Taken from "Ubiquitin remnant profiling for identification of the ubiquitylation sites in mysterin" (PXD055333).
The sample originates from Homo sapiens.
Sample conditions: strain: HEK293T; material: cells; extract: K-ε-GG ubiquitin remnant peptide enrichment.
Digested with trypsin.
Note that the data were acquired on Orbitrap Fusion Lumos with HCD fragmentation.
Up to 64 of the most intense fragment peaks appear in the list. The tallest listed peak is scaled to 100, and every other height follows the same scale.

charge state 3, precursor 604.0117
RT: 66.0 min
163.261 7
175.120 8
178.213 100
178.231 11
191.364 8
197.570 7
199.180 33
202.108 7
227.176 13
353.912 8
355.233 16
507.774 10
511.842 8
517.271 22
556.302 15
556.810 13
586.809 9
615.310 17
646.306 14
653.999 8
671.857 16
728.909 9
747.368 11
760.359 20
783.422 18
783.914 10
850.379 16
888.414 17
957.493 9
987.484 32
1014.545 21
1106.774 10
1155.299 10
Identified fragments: 175.120 [y1 +R], 517.271 [y4 +DVQ], 646.306 [y5 +E], 760.359 [y6 +N], 888.414 [y7 +Q], 987.484 [y8 +V], 615.310 [y9++ +K(gg)], 671.857 [y10++ +L], 227.176 [b2 +LL], 355.233 [b3 +Q], 783.422 [y12-H2O++], 783.914 [y12-NH3++], 199.180 [a2]
Proposed sequence: LLQLLK(gg)VQNEDVQR
Assignment confidence: firm, 99%
PTMs: a diglycine remnant of ubiquitin on K6
Chemical formula: C78H136N24O25
Mass error: +1.3 ppm
Matched intensity: 44%
Source protein: Plakophilin-2 (PKP2, Q99959)
Residues: 400-413
Residues the ladder does not order: D11-Q13